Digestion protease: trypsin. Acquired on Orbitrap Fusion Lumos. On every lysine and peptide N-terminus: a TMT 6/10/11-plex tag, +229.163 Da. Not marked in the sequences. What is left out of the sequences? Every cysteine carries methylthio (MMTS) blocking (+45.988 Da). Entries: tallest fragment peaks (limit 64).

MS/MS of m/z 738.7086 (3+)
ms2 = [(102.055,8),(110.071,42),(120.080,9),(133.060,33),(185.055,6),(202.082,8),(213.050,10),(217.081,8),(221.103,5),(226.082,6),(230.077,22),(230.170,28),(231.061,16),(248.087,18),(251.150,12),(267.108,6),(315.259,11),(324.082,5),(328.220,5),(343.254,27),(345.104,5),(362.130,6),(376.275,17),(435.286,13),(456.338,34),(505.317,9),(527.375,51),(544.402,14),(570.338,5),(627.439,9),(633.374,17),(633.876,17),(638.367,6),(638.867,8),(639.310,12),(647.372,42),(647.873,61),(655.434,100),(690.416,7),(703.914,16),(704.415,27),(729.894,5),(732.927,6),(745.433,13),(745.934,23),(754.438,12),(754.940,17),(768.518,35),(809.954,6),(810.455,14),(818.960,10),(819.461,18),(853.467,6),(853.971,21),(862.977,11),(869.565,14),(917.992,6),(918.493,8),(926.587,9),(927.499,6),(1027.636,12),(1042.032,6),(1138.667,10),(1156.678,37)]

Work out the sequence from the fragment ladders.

With a charge of 3+, the precursor at m/z 738.7086 amounts to 2213.104 Da as a neutral molecule.

Starting from water plus a proton (19.018), the y series reads from the C-terminus:
y1 133.060: +114.042 = N
y2 248.087: +115.027 = D
y3 362.130: +114.043 = N
Remaining mass between the last y ion and MH+: 1851.98 = an unassigned stretch

b ions, from the N-terminus, starting at a proton (1.007):
b1 343.254: +342.247 = L/I with the terminal +229.16
b2 456.338: +113.084 = L/I
b3 527.375: +71.037 = A
b4 655.434: +128.059 = Q
b5 768.518: +113.084 = L/I
b6 869.565: +101.047 = T
b7 926.587: +57.022 = G
b8 1027.636: +101.049 = T
b9 1156.678: +129.042 = E

Between the cleavages of b 1156.678 and y 362.130, by the precursor mass: 696.31 = an unassigned stretch

Sequence with mass gaps: LLAQLTGTE<gap 696.31>NDN. L = Leu or Ile.

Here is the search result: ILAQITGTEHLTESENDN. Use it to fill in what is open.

696.31 Da is HLTESE, whose residues add up to 696.308.
Peptide mass: 2213.101 Da (calculated).

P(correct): 0.99
Labelled peaks:
m/z 133.060: y_1 +N
m/z 248.087: y_2 +D
m/z 362.130: y_3 +N
m/z 343.254: b_1 +I
m/z 456.338: b_2 +L
m/z 527.375: b_3 +A
m/z 655.434: b_4 +Q
m/z 768.518: b_5 +I
m/z 869.565: b_6 +T
m/z 926.587: b_7 +G
m/z 1027.636: b_8 +T
m/z 1156.678: b_9 +E
m/z 647.372: b_10(2+) +H
m/z 703.914: b_11(2+) +L
m/z 754.438: b_12(2+) +T
m/z 818.960: b_13(2+) +E
m/z 230.077: y_2-18
m/z 231.061: y_2-17
m/z 345.104: y_3-17
m/z 1138.667: b_9-18
m/z 638.367: b_10-18(2+)
m/z 745.433: b_12-18(2+)
m/z 809.954: b_13-18(2+)
m/z 853.467: b_14-18(2+)
m/z 917.992: b_15-18(2+)
m/z 315.259: a_1
m/z 627.439: a_4
m/z 217.081: internal ES
m/z 251.150: internal HL
m/z 267.108: internal EH
m/z 102.055: immonium E
m/z 110.071: immonium H
m/z 230.170: whole tag
m/z 638.867: b_10-18(2+) 13C
m/z 647.873: b_10(2+) 13C
m/z 754.940: b_12(2+) 13C
m/z 819.461: b_13(2+) 13C
m/z 918.493: b_15-18(2+) 13C